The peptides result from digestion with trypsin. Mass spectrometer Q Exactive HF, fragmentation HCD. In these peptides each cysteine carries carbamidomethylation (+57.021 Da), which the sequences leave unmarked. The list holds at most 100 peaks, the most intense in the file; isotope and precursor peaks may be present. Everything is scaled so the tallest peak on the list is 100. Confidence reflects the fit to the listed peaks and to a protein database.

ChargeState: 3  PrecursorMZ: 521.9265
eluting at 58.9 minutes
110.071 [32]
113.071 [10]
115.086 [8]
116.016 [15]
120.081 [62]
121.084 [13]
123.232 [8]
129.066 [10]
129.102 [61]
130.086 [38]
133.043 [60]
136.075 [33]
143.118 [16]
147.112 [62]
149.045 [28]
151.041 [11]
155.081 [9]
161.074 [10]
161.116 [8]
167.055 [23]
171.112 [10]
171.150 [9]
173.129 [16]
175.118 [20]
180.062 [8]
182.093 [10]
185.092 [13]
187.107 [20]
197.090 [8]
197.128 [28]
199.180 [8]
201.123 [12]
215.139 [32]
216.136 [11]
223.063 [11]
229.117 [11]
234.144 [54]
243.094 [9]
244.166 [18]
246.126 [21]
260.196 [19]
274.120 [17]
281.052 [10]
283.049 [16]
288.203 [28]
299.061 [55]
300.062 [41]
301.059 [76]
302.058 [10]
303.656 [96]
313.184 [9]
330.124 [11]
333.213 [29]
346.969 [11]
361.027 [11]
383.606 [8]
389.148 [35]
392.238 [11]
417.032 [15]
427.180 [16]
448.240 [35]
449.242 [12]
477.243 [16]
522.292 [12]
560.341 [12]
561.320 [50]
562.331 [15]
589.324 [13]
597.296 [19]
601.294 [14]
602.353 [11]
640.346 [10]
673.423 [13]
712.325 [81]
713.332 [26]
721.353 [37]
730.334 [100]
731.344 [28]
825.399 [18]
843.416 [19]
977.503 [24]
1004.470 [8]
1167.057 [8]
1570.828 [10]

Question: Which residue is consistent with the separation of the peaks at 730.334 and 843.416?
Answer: Difference 113.082, in line with leucine or isoleucine (L/I) (residue mass 113.084).

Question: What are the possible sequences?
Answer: EIRTDDLCLDVSK, probability 99%

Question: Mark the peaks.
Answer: 129.102 = y1-H2O, 130.086 = y1-NH3, 133.043 = C(cam) immonium, 147.112 = y1, 215.139 = a2, 216.136 = y2-H2O, 234.144 = y2, 333.213 = y3, 389.148 = internal-DLC, 448.240 = y4, 449.242 = y4 isotope, 561.320 = y5, 597.296 = b5-H2O, 712.325 = b6-H2O, 713.332 = b6-H2O isotope, 721.353 = y6, 730.334 = b6, 731.344 = b6 isotope, 843.416 = b7

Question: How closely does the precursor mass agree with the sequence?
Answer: m/z calculated: 521.9276. Resulting error: -2.1 ppm.

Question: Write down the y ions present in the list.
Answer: y1, y2, y3, y4, y5 and y6.

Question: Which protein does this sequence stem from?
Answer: Polypeptide N-acetylgalactosaminyltransferase 1 (GALNT1, Q10472, Homo sapiens), residues 475 to 487.

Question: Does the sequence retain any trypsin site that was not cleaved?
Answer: The number of missed sites is 1: after R3.